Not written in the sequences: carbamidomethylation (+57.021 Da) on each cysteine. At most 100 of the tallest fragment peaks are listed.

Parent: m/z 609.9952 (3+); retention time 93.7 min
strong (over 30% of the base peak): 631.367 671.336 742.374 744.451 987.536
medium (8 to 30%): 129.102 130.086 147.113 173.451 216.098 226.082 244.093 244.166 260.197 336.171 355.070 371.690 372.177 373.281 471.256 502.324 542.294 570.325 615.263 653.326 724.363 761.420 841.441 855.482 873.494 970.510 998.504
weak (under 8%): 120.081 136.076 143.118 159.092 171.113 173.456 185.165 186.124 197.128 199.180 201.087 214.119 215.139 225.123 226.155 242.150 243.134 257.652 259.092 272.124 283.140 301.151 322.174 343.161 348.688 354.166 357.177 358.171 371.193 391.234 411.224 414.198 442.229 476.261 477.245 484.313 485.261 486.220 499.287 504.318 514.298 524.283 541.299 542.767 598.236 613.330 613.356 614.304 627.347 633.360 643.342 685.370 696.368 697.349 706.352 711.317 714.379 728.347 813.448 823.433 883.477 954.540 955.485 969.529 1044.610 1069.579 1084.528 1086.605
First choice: DGKGLAEAVNELEELLK
Est. probability: 99%
Modified residues: none
Molecular formula: C79H134N20O29
Precursor mass error: +0.7 ppm
Share of listed intensity explained: 82%
Source protein: Fumarate reductase flavoprotein subunit (frdA, A0AA86AJI6)
Residues whose order the peaks leave open: D1-K3
Annotation: 147.113 y1, 260.197 y2, 373.281 y3, 502.324 y4, 631.367 y5, 744.451 y6, 873.494 y7, 987.536 y8, 1086.605 y9, 301.151 b3, 358.171 b4, 471.256 b5, 542.294 b6, 671.336 b7, 336.171 b7^2, 742.374 b8, 371.690 b8^2, 841.441 b9, 955.485 b10, 1084.528 b11, 542.767 b11^2, 728.347 b14^2, 129.102 y1-18, 130.086 y1-17, 484.313 y4-18, 613.356 y5-18, 855.482 y7-18, 969.529 y8-18, 970.510 y8-17, 1069.579 y9-17, 570.325 y10-18^2, 283.140 b3-18, 524.283 b6-18, 653.326 b7-18, 724.363 b8-18, 823.433 b9-18, 514.298 a6, 643.342 a7, 714.379 a8, 813.448 a9, 143.118 int GL-28, 171.113 int GL, 186.124 int GK, 201.087 int AE, 214.119 int VN, 215.139 int EL-28, 216.098 int NE-28, 225.123 int EL-18, 226.082 int NE-18, 242.150 int GLA, 243.134 int EL, 244.093 int NE, 259.092 int EE, 272.124 int AEA, 343.161 int VNE, 354.166 int ELE-18, 357.177 int NEL, 371.193 int GLAE, 372.177 int ELE, 414.198 int EAVN, 485.261 int LEEL, 486.220 int NELE
Likely co-fragmented peptide: WQKEIVGLLQELFPK, 3+, precursor 610.02. Ions: 244.166 y2, 391.234 y3, 504.318 y4, 633.360 y5, 685.370 b5, 761.420 y6, 954.540 b8, 1044.610 y9

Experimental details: Species listed for the study: Sulfurospirillum multivorans and Sulfurospirillum cavolei NBRC 109482. Sample details: material: cells; extract: crude extract, short SDS gel cleanup. Digestion of the proteins employed trypsin. The measurements used Orbitrap Fusion as the mass spectrometer and HCD for fragmentation.